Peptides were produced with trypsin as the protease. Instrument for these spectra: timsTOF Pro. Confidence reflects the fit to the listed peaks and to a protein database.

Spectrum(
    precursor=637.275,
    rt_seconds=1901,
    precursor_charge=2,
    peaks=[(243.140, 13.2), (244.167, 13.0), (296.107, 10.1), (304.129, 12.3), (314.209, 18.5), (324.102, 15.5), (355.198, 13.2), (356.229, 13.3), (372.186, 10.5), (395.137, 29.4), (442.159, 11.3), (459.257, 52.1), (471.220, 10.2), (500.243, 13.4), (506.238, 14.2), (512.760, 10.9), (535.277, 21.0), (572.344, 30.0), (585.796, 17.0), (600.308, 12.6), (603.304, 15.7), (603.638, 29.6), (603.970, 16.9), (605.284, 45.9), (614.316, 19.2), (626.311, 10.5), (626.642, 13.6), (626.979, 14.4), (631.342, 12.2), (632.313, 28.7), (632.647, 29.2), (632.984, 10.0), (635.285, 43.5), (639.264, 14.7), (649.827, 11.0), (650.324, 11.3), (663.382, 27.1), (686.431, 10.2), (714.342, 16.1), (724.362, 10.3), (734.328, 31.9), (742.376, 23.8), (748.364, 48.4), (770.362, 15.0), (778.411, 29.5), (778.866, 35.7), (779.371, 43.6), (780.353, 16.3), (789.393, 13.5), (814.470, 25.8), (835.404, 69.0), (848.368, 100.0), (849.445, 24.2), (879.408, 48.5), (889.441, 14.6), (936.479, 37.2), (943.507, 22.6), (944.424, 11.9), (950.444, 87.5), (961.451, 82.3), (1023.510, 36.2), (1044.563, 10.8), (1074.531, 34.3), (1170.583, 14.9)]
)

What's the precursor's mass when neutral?
Result 1272.535 Da; calc: (m/z − 1.00728) × 2.

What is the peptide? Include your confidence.
YC(cam)AMIENNMK (99%)

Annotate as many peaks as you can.
506.238,y4
635.285,y5
748.364,y6
879.408,y7
950.444,y8
324.102,b2
395.137,b3
639.264,b5
296.107,a2
Probable co-eluting peptide: NDTEEILPTNK (2+, m/z 637.32): y4 459.257, y5 572.344, y7 814.470, y8 943.507, y9 1044.563